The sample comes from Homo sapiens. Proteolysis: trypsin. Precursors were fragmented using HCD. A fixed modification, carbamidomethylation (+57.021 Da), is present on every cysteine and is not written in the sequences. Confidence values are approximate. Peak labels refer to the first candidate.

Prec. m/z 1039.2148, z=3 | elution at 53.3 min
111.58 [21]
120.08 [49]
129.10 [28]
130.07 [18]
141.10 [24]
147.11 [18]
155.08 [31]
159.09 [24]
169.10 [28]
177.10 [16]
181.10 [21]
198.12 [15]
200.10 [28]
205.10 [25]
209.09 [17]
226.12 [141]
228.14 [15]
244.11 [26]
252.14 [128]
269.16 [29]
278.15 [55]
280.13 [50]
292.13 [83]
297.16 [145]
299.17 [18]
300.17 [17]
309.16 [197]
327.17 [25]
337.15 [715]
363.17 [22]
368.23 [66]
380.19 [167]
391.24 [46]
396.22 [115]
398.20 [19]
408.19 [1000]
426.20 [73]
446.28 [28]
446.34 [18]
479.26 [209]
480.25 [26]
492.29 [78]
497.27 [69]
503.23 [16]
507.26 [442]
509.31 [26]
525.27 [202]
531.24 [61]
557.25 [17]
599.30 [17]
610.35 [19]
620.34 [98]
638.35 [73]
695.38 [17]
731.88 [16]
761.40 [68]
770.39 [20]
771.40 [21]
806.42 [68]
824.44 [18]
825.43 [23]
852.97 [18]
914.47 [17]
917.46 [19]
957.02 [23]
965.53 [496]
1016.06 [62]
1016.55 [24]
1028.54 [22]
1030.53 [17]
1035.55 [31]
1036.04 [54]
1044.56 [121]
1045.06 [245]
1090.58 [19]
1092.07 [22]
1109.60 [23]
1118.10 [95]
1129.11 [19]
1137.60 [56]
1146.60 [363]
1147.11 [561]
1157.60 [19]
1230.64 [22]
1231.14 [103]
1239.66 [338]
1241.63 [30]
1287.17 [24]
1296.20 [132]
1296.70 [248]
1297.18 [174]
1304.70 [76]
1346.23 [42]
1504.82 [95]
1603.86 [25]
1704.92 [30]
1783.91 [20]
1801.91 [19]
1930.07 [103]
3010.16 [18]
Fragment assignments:
* 120.08 = Imm-F
* 129.10 = y1-H2O
* 141.10 = internal-PA-CO
* 147.11 = y1
* 155.08 = internal-PG
* 159.09 = Imm-W
* 169.10 = internal-PA
* 177.10 = internal-GF-CO
* 200.10 = internal-AGA
* 205.10 = internal-GF
* 209.09 = b2-H2O
* 226.12 = internal-PAG
* 228.14 = internal-GAV
* 244.11 = internal-WG
* 278.15 = y2
* 280.13 = b3-H2O
* 297.16 = internal-PAGA
* 299.17 = internal-AGAV
* 300.17 = internal-IW
* 327.17 = internal-TPGA
* 337.15 = b4-H2O
* 363.17 = internal-GFGT
* 391.24 = y3
* 396.22 = internal-PAGAV
* 398.20 = a5
* 408.19 = b5-H2O
* 426.20 = b5
* 492.29 = y4
* 497.27 = a6
* 507.26 = b6-H2O
* 509.31 = internal-PAGAVI
* 525.27 = b6
* 620.34 = b7-H2O
* 638.35 = b7
* 806.42 = y7
* 824.44 = b8
* 852.97 = y15++
* 957.02 = y18-NH3++
* 965.53 = y18++
* 1016.06 = y19++
* 1035.55 = y20-H2O++
* 1036.04 = y20-NH3++
* 1044.56 = y20++
* 1045.06 = y20++ iso1
* 1090.58 = y9
* 1109.60 = y21-NH3++
* 1118.10 = y21++
* 1137.60 = y22-H2O++
* 1146.60 = y22++
* 1147.11 = b23-NH3++
* 1230.64 = y23-H2O++
* 1231.14 = y23-NH3++
* 1239.66 = y23++
* 1287.17 = y24-H2O++
* 1296.20 = y24++
* 1296.70 = y24++ iso1
* 1304.70 = y11
* 1504.82 = y13
* 1603.86 = y14
* 1704.92 = y15
* 1930.07 = y18
Proposed sequence: EPAGAVIWGFGTPGATVTVTLRQGQETIMK
Match probability: 0.99
Other contenders: none
PTMs: none
Mass error: +1.7 ppm
Bonds covered: 18 of 29
Protein: Sialate O-acetylesterase (SIAE, Q9HAT2)
Location: 41-70
Taxon: Homo sapiens
Precursor neutral mass: 3114.623 Da
Order not shown by the fragments: E1-A5, P13-A15, T18-V19, T20-L21, R22-Q23, G24-E26